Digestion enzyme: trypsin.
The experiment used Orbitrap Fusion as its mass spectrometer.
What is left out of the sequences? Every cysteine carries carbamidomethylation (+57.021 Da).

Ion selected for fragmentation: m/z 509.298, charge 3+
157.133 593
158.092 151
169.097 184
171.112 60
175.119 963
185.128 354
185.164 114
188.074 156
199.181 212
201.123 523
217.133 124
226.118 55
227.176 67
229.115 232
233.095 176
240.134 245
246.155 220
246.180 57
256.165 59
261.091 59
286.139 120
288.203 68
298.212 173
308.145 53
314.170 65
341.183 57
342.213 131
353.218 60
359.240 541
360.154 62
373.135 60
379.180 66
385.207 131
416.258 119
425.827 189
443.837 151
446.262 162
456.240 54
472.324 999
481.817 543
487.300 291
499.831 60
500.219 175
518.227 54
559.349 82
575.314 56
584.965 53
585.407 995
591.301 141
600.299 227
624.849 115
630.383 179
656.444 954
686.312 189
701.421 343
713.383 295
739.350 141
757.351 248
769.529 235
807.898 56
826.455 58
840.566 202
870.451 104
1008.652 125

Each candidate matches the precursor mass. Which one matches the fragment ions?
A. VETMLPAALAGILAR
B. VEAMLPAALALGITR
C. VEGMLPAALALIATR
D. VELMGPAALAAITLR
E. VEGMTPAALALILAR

E

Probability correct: 0.99
Peaks accounted for: y1+ 175.119, y2+ 246.155, y3+ 359.240, y4+ 472.324, y5+ 585.407, y6+ 656.444, y7+ 769.529, y8+ 840.566, y10+ 1008.652, b2+ 229.115, b3+ 286.139, b5+ 518.227, b7+ 686.312, b8+ 757.351, y1-NH3+ 158.092, y3-NH3+ 342.213, b5-H2O+ 500.219, b8-H2O+ 739.350, a2+ 201.123, AL-CO internal 157.133, PA internal 169.097, AL internal 185.128, LI-CO internal 199.181, LI internal 227.176, MT internal 233.095, PAA internal 240.134, AAL internal 256.165, LAL internal 298.212, TPAA internal 341.183, PAAL internal 353.218